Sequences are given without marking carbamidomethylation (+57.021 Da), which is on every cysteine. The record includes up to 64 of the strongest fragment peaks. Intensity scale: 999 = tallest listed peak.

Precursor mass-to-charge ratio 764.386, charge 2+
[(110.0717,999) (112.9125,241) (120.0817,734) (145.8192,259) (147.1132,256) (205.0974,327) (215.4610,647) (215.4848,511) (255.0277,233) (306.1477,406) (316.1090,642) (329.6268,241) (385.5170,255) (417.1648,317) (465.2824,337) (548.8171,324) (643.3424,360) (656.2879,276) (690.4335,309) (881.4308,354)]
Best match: FGTEVLTHLLTHC - 0.90
PTMs: only the fixed ones | Calculated mass: 1526.7551 Da | Bonds covered: 4 of 12 | Order not shown by the fragments: F1-G2, E4-L6, T7-T11, H12-C13
Fragment ions: 110.07 = imm(H) | 120.08 = imm(F) | 205.10 = b2 | 306.15 = b3 | 316.11 = y2 | 465.28 = internal-LTHL | 881.43 = y7

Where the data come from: Sampled organism(s): Mycobacterium tuberculosis. Sample conditions: material: cells; medium: Middlebrook 7H9 with OADC; extract: whole-cell lysate, in-gel trypsin digest. Digest: trypsin. Instrument of acquisition: Q Exactive.